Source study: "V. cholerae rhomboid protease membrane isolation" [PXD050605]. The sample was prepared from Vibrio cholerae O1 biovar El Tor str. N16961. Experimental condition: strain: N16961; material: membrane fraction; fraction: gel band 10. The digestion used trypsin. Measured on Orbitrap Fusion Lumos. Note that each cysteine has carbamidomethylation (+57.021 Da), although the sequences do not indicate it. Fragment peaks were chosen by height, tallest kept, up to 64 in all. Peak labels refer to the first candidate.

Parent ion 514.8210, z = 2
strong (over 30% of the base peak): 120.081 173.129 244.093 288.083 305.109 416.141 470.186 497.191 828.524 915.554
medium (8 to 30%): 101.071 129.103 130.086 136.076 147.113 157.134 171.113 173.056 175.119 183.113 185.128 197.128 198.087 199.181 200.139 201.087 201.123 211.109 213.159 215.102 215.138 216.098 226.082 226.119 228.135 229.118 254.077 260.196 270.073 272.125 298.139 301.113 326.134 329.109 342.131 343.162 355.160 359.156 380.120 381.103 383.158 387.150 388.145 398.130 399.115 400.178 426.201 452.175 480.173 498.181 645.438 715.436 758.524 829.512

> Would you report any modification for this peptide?
No.

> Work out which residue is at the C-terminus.
Residue: lysine (K).

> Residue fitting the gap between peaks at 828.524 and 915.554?
A gap of 87.030 fits serine (S), residue mass 87.032.

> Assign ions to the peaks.
147.113 -> y1 | 260.196 -> y2 | 715.436 -> y6 | 828.524 -> y7 | 915.554 -> y8 | 201.123 -> b2 | 129.103 -> y1-H2O | 130.086 -> y1-NH3 | 183.113 -> b2-H2O | 173.129 -> a2

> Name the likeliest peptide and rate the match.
{"LSLDNLLLK": 0.99}

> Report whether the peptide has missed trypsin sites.
None.

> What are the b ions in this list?
b2.

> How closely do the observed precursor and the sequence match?
That is an error of -0.3 ppm, since the calculated m/z is 514.8211.